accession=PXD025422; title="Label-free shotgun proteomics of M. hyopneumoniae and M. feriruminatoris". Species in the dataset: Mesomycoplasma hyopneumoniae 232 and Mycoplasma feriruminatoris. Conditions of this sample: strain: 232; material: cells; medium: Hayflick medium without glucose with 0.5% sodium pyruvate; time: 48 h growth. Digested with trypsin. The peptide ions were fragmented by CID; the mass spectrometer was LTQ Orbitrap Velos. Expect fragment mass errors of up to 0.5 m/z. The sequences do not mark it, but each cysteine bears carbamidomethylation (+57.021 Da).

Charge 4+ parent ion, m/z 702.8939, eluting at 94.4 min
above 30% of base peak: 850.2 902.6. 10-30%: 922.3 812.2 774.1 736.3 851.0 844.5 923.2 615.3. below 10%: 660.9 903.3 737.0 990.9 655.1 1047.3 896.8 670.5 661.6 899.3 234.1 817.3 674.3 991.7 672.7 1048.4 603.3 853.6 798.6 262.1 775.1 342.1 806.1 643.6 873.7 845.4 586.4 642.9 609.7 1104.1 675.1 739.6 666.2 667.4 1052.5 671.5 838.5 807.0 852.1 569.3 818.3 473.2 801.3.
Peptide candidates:
#1 NFNNLIIHPLSNFSAQSIKPLALTR (0.99)
Mods: none | Formula: C128H206N36O35 | Cleavages seen: 7 of 24 | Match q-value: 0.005 | From protein: Uncharacterized protein (mhp493, Q600G2) | Location: 171-195 | Species: Mesomycoplasma hyopneumoniae | Measured neutral mass: 2807.546 Da
Peak labels:
234.1	a2
603.3	b5
615.3	y17^3
660.9	y18^3
670.5	y6
671.5	y6 13C
736.3	y20^3
812.2	y22^3 or b7-NH3
817.3	y15^2
850.2	y23^3
922.3	y17^2
990.9	y18^2
1047.3	y19^2